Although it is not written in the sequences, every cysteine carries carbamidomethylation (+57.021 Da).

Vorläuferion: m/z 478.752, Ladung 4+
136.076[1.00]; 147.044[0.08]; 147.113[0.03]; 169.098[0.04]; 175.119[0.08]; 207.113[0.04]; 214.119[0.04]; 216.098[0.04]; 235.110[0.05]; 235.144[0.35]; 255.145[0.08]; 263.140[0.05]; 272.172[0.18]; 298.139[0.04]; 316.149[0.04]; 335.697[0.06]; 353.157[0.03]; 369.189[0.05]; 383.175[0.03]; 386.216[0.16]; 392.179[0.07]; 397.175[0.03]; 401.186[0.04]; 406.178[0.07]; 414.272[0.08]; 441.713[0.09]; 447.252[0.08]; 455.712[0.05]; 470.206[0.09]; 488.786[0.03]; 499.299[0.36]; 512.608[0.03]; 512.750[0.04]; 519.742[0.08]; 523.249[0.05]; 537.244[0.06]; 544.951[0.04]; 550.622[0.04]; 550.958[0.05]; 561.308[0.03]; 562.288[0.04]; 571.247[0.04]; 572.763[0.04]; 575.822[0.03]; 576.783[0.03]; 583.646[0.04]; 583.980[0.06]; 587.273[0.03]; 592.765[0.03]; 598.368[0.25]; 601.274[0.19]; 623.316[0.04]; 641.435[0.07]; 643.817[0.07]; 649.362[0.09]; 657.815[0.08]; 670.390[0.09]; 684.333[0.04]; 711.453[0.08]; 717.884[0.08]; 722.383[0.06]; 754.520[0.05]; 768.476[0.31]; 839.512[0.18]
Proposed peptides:
- YVNTHFSSHAGLVLNPR [almost certain]
PTMs: none
Molecular formula: C86H130N26O24
Theoretical neutral mass: 1910.9751 Da
Bonds covered: 15 of 16
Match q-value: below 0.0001
Protein match: Hemin-degrading factor (GPY51_01925, A0A6L9JJ53)
Location: 81-97
Neutral mass: 1910.979 Da
Labelled peaks:
136.076[1.00] = immonium Y; 147.044[0.08] = n/a; 147.113[0.03] = n/a; 169.098[0.04] = n/a; 175.119[0.08] = y1+; 207.113[0.04] = internal-FS-CO; 214.119[0.04] = internal-VN; 216.098[0.04] = internal-NT; 235.110[0.05] = internal-FS; 235.144[0.35] = a2+; 255.145[0.08] = y2-NH3+; 263.140[0.05] = b2+; 272.172[0.18] = y2+; 298.139[0.04] = n/a; 316.149[0.04] = n/a; 335.697[0.06] = n/a; 353.157[0.03] = internal-NTH; 369.189[0.05] = y3-NH3+; 383.175[0.03] = n/a; 386.216[0.16] = y3+; 392.179[0.07] = n/a; 397.175[0.03] = n/a; 401.186[0.04] = b11+++; 406.178[0.07] = n/a; 414.272[0.08] = n/a; 441.713[0.09] = n/a; 447.252[0.08] = n/a; 455.712[0.05] = n/a; 470.206[0.09] = n/a; 488.786[0.03] = y9++; 499.299[0.36] = y4+; 512.608[0.03] = y14+++; 512.750[0.04] = n/a; 519.742[0.08] = n/a; 523.249[0.05] = n/a; 537.244[0.06] = b9++; 544.951[0.04] = n/a; 550.622[0.04] = y15+++; 550.958[0.05] = y15+++ isotope; 561.308[0.03] = n/a; 562.288[0.04] = n/a; 571.247[0.04] = n/a; 572.763[0.04] = b10++; 575.822[0.03] = y11++; 576.783[0.03] = n/a; 583.646[0.04] = y16+++; 583.980[0.06] = y16+++ isotope; 587.273[0.03] = n/a; 592.765[0.03] = b11-NH3++; 598.368[0.25] = y5+; 601.274[0.19] = b11++; 623.316[0.04] = n/a; 641.435[0.07] = n/a; 643.817[0.07] = n/a; 649.362[0.09] = y12++; 657.815[0.08] = b12++; 670.390[0.09] = n/a; 684.333[0.04] = n/a; 711.453[0.08] = y6+; 717.884[0.08] = y13++; 722.383[0.06] = n/a; 754.520[0.05] = n/a; 768.476[0.31] = y7+; 839.512[0.18] = y8+

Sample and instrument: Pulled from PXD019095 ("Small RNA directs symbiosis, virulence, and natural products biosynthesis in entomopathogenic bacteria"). Derived from Photorhabdus laumondii. Protein cleavage by trypsin. Acquisition was done on Q Exactive.